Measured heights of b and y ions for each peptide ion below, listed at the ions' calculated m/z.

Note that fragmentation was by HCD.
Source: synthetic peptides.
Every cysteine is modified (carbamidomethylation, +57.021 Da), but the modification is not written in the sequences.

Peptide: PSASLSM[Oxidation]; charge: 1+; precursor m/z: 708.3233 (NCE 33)
166.053; 29 (y1)
185.092; 21 (b2)
253.085; 100 (y2)
256.129; 36 (b3)
343.161; 90 (b4)
366.169; 14 (y3)
453.201; 11 (y4)
456.245; 30 (b5)
524.238; 7 (y5)
543.277; 12 (b6)

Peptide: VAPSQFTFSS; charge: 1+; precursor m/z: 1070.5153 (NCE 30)
171.113; 10 (b2)
340.150; 13 (y3)
441.198; 8 (y4)
483.256; 21 (b5)
588.266; 18 (y5)
630.325; 49 (b6)
731.372; 13 (b7)
878.441; 21 (b8)
900.410; 100 (y8)
965.473; 10 (b9)
971.447; 18 (y9)

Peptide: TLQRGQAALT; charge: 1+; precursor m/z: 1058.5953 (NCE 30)
343.198; 7 (b3)
499.299; 51 (b4)
556.320; 18 (b5)
684.379; 8 (b6)
755.416; 11 (b7)
826.453; 19 (b8)
844.464; 16 (y8)
939.537; 67 (b9)
957.548; 100 (y9)

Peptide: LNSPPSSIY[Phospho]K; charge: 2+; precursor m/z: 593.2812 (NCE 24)
147.113; 2 (y1)
228.134; 66 (b2)
315.166; 46 (b3)
387.675; 4 (y6++)
390.142; 8 (y2)
412.219; 2 (b4)
436.202; 68 (y7++)
479.718; 53 (y8++)
503.227; 2 (y3)
536.739; 12 (y9++)
590.259; 5 (y4)
677.291; 6 (y5)
774.343; 42 (y6)
796.420; 2 (b8)
871.396; 100 (y7)
958.428; 78 (y8)
1072.471; 8 (y9)

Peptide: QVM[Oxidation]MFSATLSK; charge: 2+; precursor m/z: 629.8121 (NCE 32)
147.113; 39 (y1)
228.134; 28 (b2)
234.145; 80 (y2)
347.229; 28 (y3)
375.170; 11 (b3)
448.277; 28 (y4)
506.210; 2 (b4)
516.249; 11 (y9++)
519.314; 26 (y5)
565.783; 4 (y10++)
606.346; 100 (y6)
753.414; 93 (y7)
884.455; 72 (y8)
1031.490; 48 (y9)
1130.558; 2 (y10)

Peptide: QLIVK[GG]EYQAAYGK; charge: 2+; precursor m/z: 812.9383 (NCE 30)
147.113; 18 (y1)
204.134; 71 (y2)
242.150; 87 (b2)
355.234; 72 (b3)
367.198; 71 (y3)
438.235; 41 (y4)
454.302; 10 (b4)
509.272; 49 (y5)
586.291; 42 (y9++)
635.825; 41 (y10++)
637.330; 26 (y6)
692.367; 15 (y11++)
696.440; 5 (b5)
800.394; 63 (y7)
929.436; 100 (y8)
988.546; 3 (b7)
1171.574; 97 (y9)
1270.643; 73 (y10)
1383.727; 39 (y11)